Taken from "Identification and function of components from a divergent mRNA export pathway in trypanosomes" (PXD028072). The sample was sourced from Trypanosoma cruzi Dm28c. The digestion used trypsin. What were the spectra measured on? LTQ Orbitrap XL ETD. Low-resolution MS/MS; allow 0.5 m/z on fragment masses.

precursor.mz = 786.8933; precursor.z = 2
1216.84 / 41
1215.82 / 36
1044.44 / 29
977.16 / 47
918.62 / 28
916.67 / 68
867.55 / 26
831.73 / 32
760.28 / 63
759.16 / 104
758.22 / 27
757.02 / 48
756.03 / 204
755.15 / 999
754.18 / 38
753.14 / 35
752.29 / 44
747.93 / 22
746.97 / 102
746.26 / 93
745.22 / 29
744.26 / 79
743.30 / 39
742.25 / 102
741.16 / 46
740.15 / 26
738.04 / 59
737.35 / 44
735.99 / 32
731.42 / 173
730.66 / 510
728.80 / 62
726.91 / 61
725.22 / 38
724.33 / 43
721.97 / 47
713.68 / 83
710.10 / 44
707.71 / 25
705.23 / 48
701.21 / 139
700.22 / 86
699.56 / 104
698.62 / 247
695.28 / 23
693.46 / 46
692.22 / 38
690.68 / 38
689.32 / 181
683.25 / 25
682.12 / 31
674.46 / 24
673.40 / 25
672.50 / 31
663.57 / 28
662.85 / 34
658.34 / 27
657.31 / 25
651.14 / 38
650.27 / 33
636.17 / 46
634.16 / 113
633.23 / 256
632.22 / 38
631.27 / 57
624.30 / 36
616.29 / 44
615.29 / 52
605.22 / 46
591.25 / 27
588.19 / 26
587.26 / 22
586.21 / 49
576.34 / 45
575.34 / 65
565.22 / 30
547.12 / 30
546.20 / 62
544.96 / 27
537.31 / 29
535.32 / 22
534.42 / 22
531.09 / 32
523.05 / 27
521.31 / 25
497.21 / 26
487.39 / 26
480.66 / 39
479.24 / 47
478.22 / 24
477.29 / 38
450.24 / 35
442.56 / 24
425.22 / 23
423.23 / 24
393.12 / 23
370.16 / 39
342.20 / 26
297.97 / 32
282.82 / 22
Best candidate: IPM(ox)GNQNLNAQQTK
Chance of being right: 90%
Mods: oxidation on M3
Error: -0.3 ppm
Protein: Uncharacterized protein (TCDM_08375, V5ASD7)
Protein positions: 178-191
Neutral mass: 1571.772 Da
Annotation: {"y5": 575.34, "b6": 657.31, "y6": 689.32, "y13++": 730.66}